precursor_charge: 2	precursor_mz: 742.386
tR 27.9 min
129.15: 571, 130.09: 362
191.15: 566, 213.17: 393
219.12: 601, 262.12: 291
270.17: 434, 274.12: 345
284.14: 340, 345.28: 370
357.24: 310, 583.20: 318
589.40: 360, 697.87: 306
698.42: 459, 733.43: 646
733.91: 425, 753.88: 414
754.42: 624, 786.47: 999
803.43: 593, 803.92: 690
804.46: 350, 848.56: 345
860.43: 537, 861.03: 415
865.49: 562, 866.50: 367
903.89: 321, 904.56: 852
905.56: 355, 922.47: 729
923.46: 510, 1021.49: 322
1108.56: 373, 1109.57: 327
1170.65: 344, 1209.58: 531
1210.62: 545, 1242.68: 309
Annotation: y3 345.28 | y7 803.43 | y8 904.56 | y10 1170.65 | prec-H2O^2 733.43 | y8 M+1 905.56
Peptide: ELAEHTMLVDLGR, strong
Mods: none; Formula: C63H106N18O21S; Calculated monoisotopic mass: 1482.7501 Da; Intensity explained: 17%; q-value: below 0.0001; Observed mass: 1482.757 Da

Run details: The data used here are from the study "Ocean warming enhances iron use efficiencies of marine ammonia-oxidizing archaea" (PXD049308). The biological material was derived from Nitrosopumilus maritimus SCM1. The digesting enzyme was trypsin. The instrument used was Orbitrap Fusion. Fragment tolerance: 0.5 m/z.